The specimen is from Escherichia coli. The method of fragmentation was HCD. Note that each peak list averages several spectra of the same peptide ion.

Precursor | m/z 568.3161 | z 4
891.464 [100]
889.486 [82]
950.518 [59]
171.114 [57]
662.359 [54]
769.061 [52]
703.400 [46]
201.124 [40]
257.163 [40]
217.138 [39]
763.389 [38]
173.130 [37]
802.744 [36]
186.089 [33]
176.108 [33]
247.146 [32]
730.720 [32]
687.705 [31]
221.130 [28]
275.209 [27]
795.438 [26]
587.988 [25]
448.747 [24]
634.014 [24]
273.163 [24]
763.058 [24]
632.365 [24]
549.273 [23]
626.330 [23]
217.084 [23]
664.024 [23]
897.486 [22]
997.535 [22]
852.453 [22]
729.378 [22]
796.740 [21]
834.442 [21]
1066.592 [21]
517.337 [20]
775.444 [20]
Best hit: GLVTPVLRDVDTLGMADIEKK (confidence 0.90)
Elemental formula: C99H172N26O32S
Protein match: Dihydrolipoyllysine-residue succinyltransferase component of 2-oxoglutarate dehydrogenase complex (sucB, P0AFG6)
Protein's organism: Escherichia coli
Matched peaks: 171.114: b2, 275.209: y2, 517.337: y4, 632.365: y5, 634.014: y17+++, 703.400: y6, 834.442: y7, 852.453: y15++, 891.464: y8, 950.518: y17++